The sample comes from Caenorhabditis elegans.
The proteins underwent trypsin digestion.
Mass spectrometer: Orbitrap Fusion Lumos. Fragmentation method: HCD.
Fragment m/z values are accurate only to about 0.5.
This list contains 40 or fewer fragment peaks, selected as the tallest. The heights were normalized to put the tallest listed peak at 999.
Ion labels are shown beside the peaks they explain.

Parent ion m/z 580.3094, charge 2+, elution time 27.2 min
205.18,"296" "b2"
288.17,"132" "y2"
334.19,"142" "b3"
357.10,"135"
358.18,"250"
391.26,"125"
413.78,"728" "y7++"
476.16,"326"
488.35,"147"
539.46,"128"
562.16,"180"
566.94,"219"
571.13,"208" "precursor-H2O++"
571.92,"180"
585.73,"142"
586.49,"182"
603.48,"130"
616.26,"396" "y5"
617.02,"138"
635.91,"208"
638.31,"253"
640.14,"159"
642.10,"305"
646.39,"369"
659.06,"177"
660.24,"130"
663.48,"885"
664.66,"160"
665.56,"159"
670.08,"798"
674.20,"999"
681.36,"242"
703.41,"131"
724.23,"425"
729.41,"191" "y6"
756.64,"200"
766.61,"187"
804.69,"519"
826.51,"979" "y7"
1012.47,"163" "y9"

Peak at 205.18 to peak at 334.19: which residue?
They sit 129.01 apart, and that matches glutamate (E) (residue mass 129.04).

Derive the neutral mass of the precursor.
It is 1158.604 Da, since (m/z − 1.00728) × 2 gives that value.

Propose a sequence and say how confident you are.
FGEPIEQALR (0.99)